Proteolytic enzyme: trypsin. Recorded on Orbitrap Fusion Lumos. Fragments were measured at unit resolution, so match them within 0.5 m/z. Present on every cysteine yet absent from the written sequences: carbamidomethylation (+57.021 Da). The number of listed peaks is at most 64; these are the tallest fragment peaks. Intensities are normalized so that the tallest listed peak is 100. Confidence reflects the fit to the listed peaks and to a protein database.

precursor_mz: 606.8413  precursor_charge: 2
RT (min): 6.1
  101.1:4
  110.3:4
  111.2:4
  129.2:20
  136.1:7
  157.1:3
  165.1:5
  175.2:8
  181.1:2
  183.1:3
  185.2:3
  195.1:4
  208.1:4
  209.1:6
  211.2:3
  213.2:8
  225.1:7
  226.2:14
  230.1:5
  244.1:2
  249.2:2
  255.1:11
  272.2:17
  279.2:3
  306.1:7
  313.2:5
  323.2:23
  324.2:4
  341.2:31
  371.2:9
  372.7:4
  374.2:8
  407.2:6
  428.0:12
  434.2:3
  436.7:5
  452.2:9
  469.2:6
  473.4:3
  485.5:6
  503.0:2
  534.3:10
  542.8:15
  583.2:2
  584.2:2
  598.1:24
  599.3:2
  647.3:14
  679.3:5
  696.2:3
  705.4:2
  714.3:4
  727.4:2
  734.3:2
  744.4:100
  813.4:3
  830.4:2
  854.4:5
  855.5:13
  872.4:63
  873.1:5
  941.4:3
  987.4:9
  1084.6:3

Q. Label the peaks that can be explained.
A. 101.1 a1+, 136.1 Y immonium, 157.1 y1-H2O+, 175.2 y1+, 208.1 b2-H2O+, 209.1 b2-NH3+, 226.2 b2+, 255.1 y2-NH3+, 272.2 y2+, 313.2 a3+, 323.2 b3-H2O+, 341.2 b3+, 371.2 y3+, 372.7 y6++, 436.7 y7++, 452.2 b4-NH3+, 469.2 b4+, 534.3 y4+, 542.8 y9++, 598.1 prec-H2O++, 647.3 y5+, 679.3 b6+, 727.4 y6-NH3+, 744.4 y6+, 854.4 y7-H2O+, 855.5 y7-NH3+, 872.4 y7+, 941.4 b8+, 987.4 y8+, 1084.6 y9+

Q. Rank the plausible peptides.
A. KPDQPLYVPR
Conf.: 0.99